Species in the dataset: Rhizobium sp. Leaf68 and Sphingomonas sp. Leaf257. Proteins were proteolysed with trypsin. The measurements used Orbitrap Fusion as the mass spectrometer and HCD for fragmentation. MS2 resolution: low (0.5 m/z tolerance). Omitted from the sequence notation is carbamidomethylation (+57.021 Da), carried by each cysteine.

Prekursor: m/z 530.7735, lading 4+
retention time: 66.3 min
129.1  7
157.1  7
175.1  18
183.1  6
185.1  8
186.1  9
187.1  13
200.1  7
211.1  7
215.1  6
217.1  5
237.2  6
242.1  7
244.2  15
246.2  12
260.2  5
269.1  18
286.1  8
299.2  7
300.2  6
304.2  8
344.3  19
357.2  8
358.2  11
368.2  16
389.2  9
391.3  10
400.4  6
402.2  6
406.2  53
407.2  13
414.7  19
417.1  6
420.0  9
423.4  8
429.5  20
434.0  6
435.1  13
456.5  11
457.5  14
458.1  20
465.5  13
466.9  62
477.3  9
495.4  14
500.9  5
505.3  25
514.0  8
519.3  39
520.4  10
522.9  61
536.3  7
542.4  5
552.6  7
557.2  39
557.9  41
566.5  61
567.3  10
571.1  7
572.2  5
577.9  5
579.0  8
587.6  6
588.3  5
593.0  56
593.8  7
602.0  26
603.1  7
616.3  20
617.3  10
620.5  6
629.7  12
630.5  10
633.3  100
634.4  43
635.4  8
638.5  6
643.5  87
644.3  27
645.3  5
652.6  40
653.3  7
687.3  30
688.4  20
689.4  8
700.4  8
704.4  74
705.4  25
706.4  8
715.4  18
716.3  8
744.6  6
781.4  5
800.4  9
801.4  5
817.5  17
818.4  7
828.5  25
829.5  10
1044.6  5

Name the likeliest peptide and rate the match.
MHVHPLITDSATLANLCAR - 99%

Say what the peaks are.
  175.1 y1
  246.2 y2
  406.2 y3
  519.3 y4
  260.2 y4(2+)
  633.3 y5
  704.4 y6
  817.5 y7
  495.4 y9(2+)
  269.1 b2
  368.2 b3
  505.3 b4
  715.4 b6
  358.2 b6(2+)
  828.5 b7
  414.7 b7(2+)
  465.5 b8(2+)
  1044.6 b9
  522.9 b9(2+)
  566.5 b10(2+)
  602.0 b11(2+)
  652.6 b12(2+)
  157.1 y1-H2O
  389.2 y3-NH3
  616.3 y5-NH3
  593.0 b11-H2O(2+)
  687.3 y6-NH3 or a6
  407.2 y3 iso1
  520.4 y4 iso1
  617.3 y5-NH3 iso1
  634.4 y5 iso1
  705.4 y6 iso1
  716.3 b6 iso1
  818.4 y7 iso1
  829.5 b7 iso1

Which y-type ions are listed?
y1, y2, y3, y4, y5, y6, y7 and y9.

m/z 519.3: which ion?
m/z: 519.3 | Ion: y4 | Description: the last 4 residues (LCAR), charge 1+

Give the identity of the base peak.
The ion y5 accounts for m/z 633.3: the last 5 residues (NLCAR), charge 1+.

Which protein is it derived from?
Ribonuclease D (rnd, A0ABU5LL19, Sphingomonas sanguinis), residues 1 to 19.